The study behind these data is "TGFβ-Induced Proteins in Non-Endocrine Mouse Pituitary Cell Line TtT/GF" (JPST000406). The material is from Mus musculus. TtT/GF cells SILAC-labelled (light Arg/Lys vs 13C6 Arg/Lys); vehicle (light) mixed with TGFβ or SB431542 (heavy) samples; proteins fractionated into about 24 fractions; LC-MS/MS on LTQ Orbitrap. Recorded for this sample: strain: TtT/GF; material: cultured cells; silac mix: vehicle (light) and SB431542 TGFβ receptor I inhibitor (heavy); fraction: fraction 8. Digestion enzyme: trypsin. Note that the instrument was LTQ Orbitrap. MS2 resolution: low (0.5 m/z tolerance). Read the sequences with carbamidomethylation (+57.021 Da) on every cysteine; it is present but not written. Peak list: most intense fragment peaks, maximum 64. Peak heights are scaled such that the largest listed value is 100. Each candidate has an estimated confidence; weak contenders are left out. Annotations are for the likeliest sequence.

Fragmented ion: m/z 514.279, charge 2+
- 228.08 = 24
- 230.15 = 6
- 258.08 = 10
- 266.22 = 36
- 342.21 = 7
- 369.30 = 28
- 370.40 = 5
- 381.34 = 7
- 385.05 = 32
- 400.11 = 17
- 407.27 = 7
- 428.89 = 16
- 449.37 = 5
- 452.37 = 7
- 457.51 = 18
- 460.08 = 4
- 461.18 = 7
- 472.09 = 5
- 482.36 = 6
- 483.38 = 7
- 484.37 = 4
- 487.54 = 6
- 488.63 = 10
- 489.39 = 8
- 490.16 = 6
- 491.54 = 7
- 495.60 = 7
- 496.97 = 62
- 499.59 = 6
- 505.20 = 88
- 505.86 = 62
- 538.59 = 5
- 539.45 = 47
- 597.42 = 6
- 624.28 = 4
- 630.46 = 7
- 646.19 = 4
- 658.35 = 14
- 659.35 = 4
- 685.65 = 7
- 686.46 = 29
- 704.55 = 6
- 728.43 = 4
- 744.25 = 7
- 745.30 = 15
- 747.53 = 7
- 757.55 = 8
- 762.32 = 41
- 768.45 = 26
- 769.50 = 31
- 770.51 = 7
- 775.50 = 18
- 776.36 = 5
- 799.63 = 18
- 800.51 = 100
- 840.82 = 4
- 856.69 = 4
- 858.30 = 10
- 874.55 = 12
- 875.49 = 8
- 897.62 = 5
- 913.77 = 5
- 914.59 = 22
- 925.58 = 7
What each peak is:
ion	m/z
y2 +IK[Label:13C(6)]	266.22
y3 +D	381.34
y4 +A	452.37
y5 +S	539.45
y6 +F	686.46
y7 +N	800.51
y8 +N	914.59
b2 +IN	228.08
b3 +N	342.21
b7	762.32
b6-NH3	630.46
b7-NH3	745.30
parent-H2O++	505.20
Top hit: INNFSADIK[Label:13C(6)] [0.99]
Modified residues: a heavy SILAC label on K9; Molecular formula: C39[13C]6H72N12O15; Intensity explained: 42%; Cleavages seen: 7 of 8; Organism: Mus musculus; Observed mass: 1026.543 Da; Stretches of unproven order: I8-K9